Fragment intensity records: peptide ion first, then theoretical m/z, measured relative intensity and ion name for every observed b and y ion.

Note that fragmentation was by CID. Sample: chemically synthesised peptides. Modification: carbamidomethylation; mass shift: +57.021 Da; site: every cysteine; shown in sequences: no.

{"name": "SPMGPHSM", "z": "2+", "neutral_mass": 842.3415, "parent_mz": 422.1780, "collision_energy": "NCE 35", "peak_list": [[150.058,356,"y1"],[185.092,2203,"b2"],[237.090,1191,"y2"],[304.136,369,"b6++"],[316.133,788,"b3"],[330.136,5488,"y6++"],[347.652,1627,"b7++"],[373.154,1295,"b4"],[374.149,856,"y3"],[378.662,8452,"y7++"],[470.207,121,"b5"],[471.202,2067,"y4"],[528.224,10000,"y5"],[607.266,842,"b6"],[659.264,6777,"y6"],[694.298,307,"b7"],[756.317,181,"y7"]]}

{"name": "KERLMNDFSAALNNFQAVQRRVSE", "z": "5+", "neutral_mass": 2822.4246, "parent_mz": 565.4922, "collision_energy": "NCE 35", "peak_list": [[176.448,1,"b4+++"],[220.128,1,"b5+++"],[235.092,30,"y2"],[258.143,15,"b6+++"],[258.145,15,"b2"],[258.812,6,"y6+++"],[264.169,4,"b4++"],[291.835,2,"y7+++"],[296.485,6,"b7+++"],[315.514,4,"y8+++"],[323.685,32,"y5++"],[329.689,11,"b5++"],[334.161,10,"y3"],[345.508,2,"b8+++"],[358.200,49,"y9+++"],[374.518,65,"b9+++"],[386.710,33,"b6++"],[387.714,58,"y6++"],[398.197,106,"b10+++"],[407.223,360,"y10+++"],[414.246,12,"b3"],[421.877,679,"b11+++"],[437.249,157,"y7++"],[444.224,259,"b7++"],[445.237,417,"y11+++"],[459.571,721,"b12+++"],[472.767,632,"y8++"],[483.252,1367,"y12+++"],[490.262,27,"y4"],[497.586,491,"b13+++"],[517.758,252,"b8++"],[527.330,17,"b4"],[535.600,1471,"b14+++"],[536.797,2500,"y9++"],[561.274,4,"b9++"],[568.304,9,"y15+++"],[596.793,2073,"b10++"],[597.315,2208,"y16+++"],[610.331,1708,"y10++"],[627.309,79,"b16+++"],[632.311,10000,"b11++"],[646.338,14,"y17+++"],[646.363,14,"y5"],[650.988,114,"b17+++"],[658.370,32,"b5"],[667.352,3105,"y11++"],[684.680,33,"y18+++"],[688.853,2620,"b12++"],[722.694,17,"y19+++"],[724.374,4575,"y12++"],[745.875,958,"b13++"],[766.375,11,"y20+++"],[772.413,1274,"b6"],[778.731,42,"b20+++"],[780.916,715,"y13++"],[802.896,1077,"b14++"],[804.069,361,"y21+++"],[816.434,276,"y14++"],[851.953,54,"y15++"],[856.103,15,"y22+++"],[873.490,9,"y7"],[876.430,55,"b15++"],[887.440,110,"b7"],[895.469,42,"y16++"],[899.117,4,"y23+++"],[940.460,6,"b16++"],[944.527,1,"y8"],[1026.516,1,"y18++"],[1034.509,8,"b8"],[1072.586,1,"y9"],[1083.538,2,"y19++"],[1089.542,2,"b19++"],[1121.541,4,"b9"],[1192.578,3,"b10"],[1263.615,1,"b11"]]}

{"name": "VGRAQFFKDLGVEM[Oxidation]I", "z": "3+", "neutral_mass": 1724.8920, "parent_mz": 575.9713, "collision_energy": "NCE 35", "peak_list": [[192.621,3,"b4++"],[256.651,22,"b5++"],[279.137,884,"y2"],[313.198,44,"b3"],[330.185,41,"b6++"],[384.235,22,"b4"],[403.719,206,"b7++"],[408.180,917,"y3"],[460.742,80,"y8++"],[467.767,415,"b8++"],[507.248,102,"y4"],[512.294,285,"b5"],[525.280,259,"b9++"],[534.276,147,"y9++"],[564.270,515,"y5"],[581.822,376,"b10++"],[607.810,51,"y10++"],[610.333,493,"b11++"],[659.867,7393,"b12++"],[671.839,18,"y11++"],[677.354,93,"y6"],[707.358,60,"y12++"],[724.388,4219,"b13++"],[785.408,15,"y13++"],[792.381,153,"y7"],[797.906,10000,"b14++"],[806.431,462,"b7"],[813.919,56,"y14++"],[920.476,159,"y8"],[934.526,57,"b8"],[1049.553,20,"b9"],[1067.544,23,"y9"],[1162.637,7,"b10"]]}

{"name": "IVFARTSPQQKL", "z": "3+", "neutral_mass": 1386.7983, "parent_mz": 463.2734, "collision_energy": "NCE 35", "peak_list": [[132.102,4,"y1"],[213.160,3845,"b2"],[258.661,3,"y4++"],[260.197,41,"y2"],[294.187,32,"b5++"],[307.187,569,"y5++"],[344.711,23,"b6++"],[350.703,31,"y6++"],[360.228,174,"b3"],[388.227,518,"b7++"],[388.255,518,"y3"],[401.227,22,"y7++"],[431.265,40,"b4"],[436.753,13,"b8++"],[479.277,233,"y8++"],[500.782,38,"b9++"],[564.812,76,"b10++"],[588.330,10000,"y10++"],[613.367,640,"y5"],[628.859,144,"b11++"],[637.864,2496,"y11++"],[688.414,18,"b6"],[700.399,21,"y6"],[775.446,224,"b7"],[801.446,37,"y7"],[872.499,1,"b8"],[1000.557,7,"b9"],[1028.585,1,"y9"],[1128.616,17,"b10"]]}

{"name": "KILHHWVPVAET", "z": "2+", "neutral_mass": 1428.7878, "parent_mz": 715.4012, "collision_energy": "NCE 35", "peak_list": [[242.186,48,"b2"],[249.108,54,"y2"],[320.145,188,"y3"],[355.270,273,"b3"],[408.237,24,"b6++"],[419.214,35,"y4"],[457.772,260,"b7++"],[492.329,652,"b4"],[506.298,350,"b8++"],[516.266,5039,"y5"],[538.270,42,"y9++"],[555.832,1757,"b9++"],[591.351,3037,"b10++"],[594.812,47,"y10++"],[615.335,596,"y6"],[629.388,615,"b5"],[651.354,207,"y11++"],[655.872,10000,"b11++"],[801.414,253,"y7"],[815.468,847,"b6"],[914.536,8916,"b7"],[938.473,687,"y8"],[1011.589,128,"b8"],[1075.532,2214,"y9"],[1110.657,801,"b9"],[1181.694,506,"b10"],[1188.616,189,"y10"],[1301.700,124,"y11"],[1310.737,27,"b11"]]}

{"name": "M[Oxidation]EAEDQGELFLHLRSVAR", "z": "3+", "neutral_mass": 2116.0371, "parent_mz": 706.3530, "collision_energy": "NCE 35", "peak_list": [[246.156,39,"y2"],[277.085,650,"b2"],[294.682,98,"y5++"],[345.224,74,"y3"],[348.122,741,"b3"],[351.224,106,"y6++"],[419.754,263,"y7++"],[432.257,89,"y4"],[476.296,470,"y8++"],[477.165,336,"b4"],[549.830,526,"y9++"],[588.358,88,"y5"],[592.192,664,"b5"],[606.372,1084,"y10++"],[670.893,1335,"y11++"],[699.404,2644,"y12++"],[701.442,64,"y6"],[708.809,12,"b12++"],[720.250,104,"b6"],[763.434,3037,"y13++"],[765.351,178,"b13++"],[777.272,126,"b7"],[820.947,4060,"y14++"],[838.501,182,"y7"],[843.401,74,"b14++"],[885.468,6289,"y15++"],[906.315,167,"b8"],[920.987,10000,"y16++"],[936.451,164,"b16++"],[951.585,164,"y8"],[971.970,215,"b17++"],[985.508,1405,"y17++"],[1019.399,89,"b9"],[1098.653,35,"y9"],[1166.467,92,"b10"],[1211.737,27,"y10"],[1279.551,21,"b11"],[1416.610,29,"b12"],[1529.694,4,"b13"]]}

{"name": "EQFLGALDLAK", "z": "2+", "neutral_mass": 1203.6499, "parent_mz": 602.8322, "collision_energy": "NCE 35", "peak_list": [[218.150,231,"y2"],[258.108,379,"b2"],[280.176,6,"y5++"],[331.234,288,"y3"],[344.205,6,"y7++"],[400.747,23,"y8++"],[405.177,321,"b3"],[446.261,1918,"y4"],[474.282,938,"y9++"],[518.261,367,"b4"],[538.311,32,"y10++"],[559.345,3779,"y5"],[575.282,128,"b5"],[630.382,1410,"y6"],[646.320,125,"b6"],[687.404,10000,"y7"],[759.404,151,"b7"],[800.488,1980,"y8"],[874.430,44,"b8"],[947.556,1947,"y9"],[987.515,57,"b9"],[1058.552,103,"b10"],[1075.615,2,"y10"]]}

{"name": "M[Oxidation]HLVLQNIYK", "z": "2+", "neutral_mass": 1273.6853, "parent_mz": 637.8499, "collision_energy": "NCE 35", "peak_list": [[285.102,4160,"b2"],[310.176,3047,"y2"],[333.184,196,"y5++"],[398.186,5254,"b3"],[423.260,809,"y3"],[426.723,802,"b7++"],[439.261,815,"y7++"],[483.266,887,"b8++"],[497.254,4275,"b4"],[537.303,3467,"y4"],[564.332,2042,"y9++"],[564.797,2042,"b9++"],[610.338,7896,"b5"],[665.362,2233,"y5"],[738.397,1306,"b6"],[778.446,7725,"y6"],[852.440,1581,"b7"],[877.514,10000,"y7"],[965.524,5107,"b8"],[990.598,8921,"y8"],[1127.657,1182,"y9"],[1128.587,2374,"b9"]]}

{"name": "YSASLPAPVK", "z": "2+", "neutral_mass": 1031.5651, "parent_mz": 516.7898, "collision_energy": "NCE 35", "peak_list": [[147.113,77,"y1"],[246.181,126,"y2"],[251.103,3555,"b2"],[256.166,53,"y5++"],[312.708,77,"y6++"],[322.140,358,"b3"],[343.234,4607,"y3"],[356.224,17,"y7++"],[409.172,1073,"b4"],[414.271,498,"y4"],[435.258,128,"y9++"],[511.324,8730,"y5"],[522.256,698,"b5"],[619.309,109,"b6"],[624.408,2861,"y6"],[690.346,569,"b7"],[711.440,5298,"y7"],[782.477,10000,"y8"],[787.398,30,"b8"],[869.509,1802,"y9"],[886.467,828,"b9"]]}

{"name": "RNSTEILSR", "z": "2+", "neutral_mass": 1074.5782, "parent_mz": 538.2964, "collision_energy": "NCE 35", "peak_list": [[175.119,2112,"y1"],[230.119,46,"b4++"],[262.151,818,"y2"],[271.151,466,"b2"],[294.640,77,"b5++"],[309.184,28,"y5++"],[351.182,139,"b6++"],[358.183,1396,"b3"],[375.235,760,"y3"],[403.224,71,"y7++"],[407.725,307,"b7++"],[451.241,359,"b8++"],[459.231,583,"b4"],[460.246,262,"y8++"],[488.319,7744,"y4"],[588.274,7510,"b5"],[617.362,849,"y5"],[701.358,4907,"b6"],[718.409,1335,"y6"],[805.441,2944,"y7"],[814.442,10000,"b7"],[901.474,3606,"b8"],[919.484,5415,"y8"]]}

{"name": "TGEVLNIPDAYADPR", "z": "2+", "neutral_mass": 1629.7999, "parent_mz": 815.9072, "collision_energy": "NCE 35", "peak_list": [[272.172,732,"y2"],[288.119,131,"b3"],[387.187,421,"b4"],[387.199,421,"y3"],[404.185,13,"y7++"],[458.236,280,"y4"],[500.271,430,"b5"],[509.254,24,"y9++"],[566.275,34,"y10++"],[614.314,555,"b6"],[621.299,471,"y5"],[672.351,365,"y12++"],[692.336,775,"y6"],[727.398,3176,"b7"],[736.873,91,"y13++"],[765.383,60,"y14++"],[807.363,614,"y7"],[824.451,38,"b8"],[904.416,10000,"y8"],[939.478,106,"b9"],[1010.515,257,"b10"],[1017.500,1266,"y9"],[1131.543,1991,"y10"],[1173.579,326,"b11"],[1244.616,1121,"b12"],[1244.627,1121,"y11"],[1343.695,133,"y12"],[1359.643,1061,"b13"],[1456.695,41,"b14"],[1472.738,5,"y13"],[1529.759,11,"y14"]]}